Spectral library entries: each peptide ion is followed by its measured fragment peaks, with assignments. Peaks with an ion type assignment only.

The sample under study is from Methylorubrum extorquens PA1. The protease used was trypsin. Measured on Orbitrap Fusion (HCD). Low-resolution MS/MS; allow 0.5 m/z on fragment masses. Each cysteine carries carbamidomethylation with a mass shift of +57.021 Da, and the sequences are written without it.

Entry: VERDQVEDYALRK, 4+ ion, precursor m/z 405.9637
136.15  100 [immonium Y]
147.23  24 [y1+]
201.23  20 [a2+]
229.13  18 [b2+]
251.05  46 [b4++]
303.34  19 [y2+]
416.31  52 [y3+]
417.33  16 [y3+ 13C]
487.30  90 [y4+]
488.31  11 [y4+ 13C]
628.46  56 [b5+]
629.36  17 [b5+ 13C]
650.47  30 [y5+]
651.42  13 [y5+ 13C]
765.50  44 [y6+]
766.53  25 [y6+ 13C]
894.39  14 [y7+]
Confidence: 0.99

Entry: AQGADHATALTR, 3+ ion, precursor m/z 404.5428
110.25  35 [immonium H]
175.15  39 [y1+]
183.06  48 [b2-NH3+]
200.08  27 [b2+]
259.17  13 [y2-NH3+]
276.11  17 [y2+]
310.23  8 [b4-H2O+]
385.11  55 [y7++]
425.14  16 [b5-H2O+]
442.90  24 [y8++]
460.28  48 [y4+]
461.26  12 [y4+ 13C]
506.76  78 [y10++]
561.39  100 [y5+]
632.38  97 [y6+]
633.33  29 [y6+ 13C]
769.51  21 [y7+]
770.60  13 [y7+ 13C]
Confidence: 0.99

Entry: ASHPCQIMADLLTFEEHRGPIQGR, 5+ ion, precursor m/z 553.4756
120.18  6 [immonium F]
159.09  6 [b2+]
175.05  8 [y1+]
296.06  7 [b3+]
525.55  15 [y9++]
570.42  8 [y5+]
590.12  26 [y10++ or y15+++]
627.33  8 [y6+]
663.19  16 [b6-H2O+ or y11++]
681.43  23 [b6+]
682.38  6 [b6+ 13C]
714.23  100 [y12++]
770.70  52 [y13++]
794.47  9 [b7+]
884.68  33 [y15++]
Confidence: 0.99